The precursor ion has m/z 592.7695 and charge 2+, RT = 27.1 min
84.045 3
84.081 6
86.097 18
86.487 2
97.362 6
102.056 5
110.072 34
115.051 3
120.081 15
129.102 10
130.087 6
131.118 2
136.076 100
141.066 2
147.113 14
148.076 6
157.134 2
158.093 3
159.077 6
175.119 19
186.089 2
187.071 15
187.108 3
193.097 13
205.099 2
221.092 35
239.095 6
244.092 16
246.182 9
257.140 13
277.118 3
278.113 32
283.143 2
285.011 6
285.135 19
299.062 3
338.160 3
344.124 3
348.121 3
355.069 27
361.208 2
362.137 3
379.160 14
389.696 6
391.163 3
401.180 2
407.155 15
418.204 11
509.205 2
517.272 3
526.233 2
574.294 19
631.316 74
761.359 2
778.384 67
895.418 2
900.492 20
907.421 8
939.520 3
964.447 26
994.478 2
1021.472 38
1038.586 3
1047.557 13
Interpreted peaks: y1 +R at 175.119 | y3 +NE at 418.204 | y4 +V at 517.272 | y5 +G at 574.294 | y6 +G at 631.316 | y7 +F at 778.384 | y7++ at 389.696 | y8 +E at 907.421 | y9 +G at 964.447 | y10 +G at 1021.472 | b2 +YG at 221.092 | b3 +G at 278.113 | b4 +E at 407.155 | y1-NH3 at 158.093 | y3-NH3 at 401.180 | y7-NH3 at 761.359 | a2 at 193.097 | a4 at 379.160 | int(GG) at 115.051 | int(GE-CO) at 159.077 | int(GE) at 187.071 | int(FG) at 205.099 | int(NE) at 244.092 | int(EF) at 277.118 | int(GGEF) at 391.163 | Imm-E-H2O at 84.045 | Imm-E at 102.056 | Imm-F at 120.081 | Imm-Y at 136.076
Candidate: YGGEFGGVNER 0.99
Molecular formula: C51H73N15O18
Calculated monoisotopic mass: 1183.5258 Da
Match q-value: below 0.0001
Protein: Aldehyde dehydrogenase (Pden_4548, A1BAR7)
Protein positions: 81-91
Observed mass: 1183.524 Da
Residues whose order the peaks leave open: N9-E10

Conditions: Sample from Paracoccus denitrificans SD1. The enzyme used for digestion was trypsin. Instrument used: Orbitrap Exploris 480. Fragmentation used: HCD.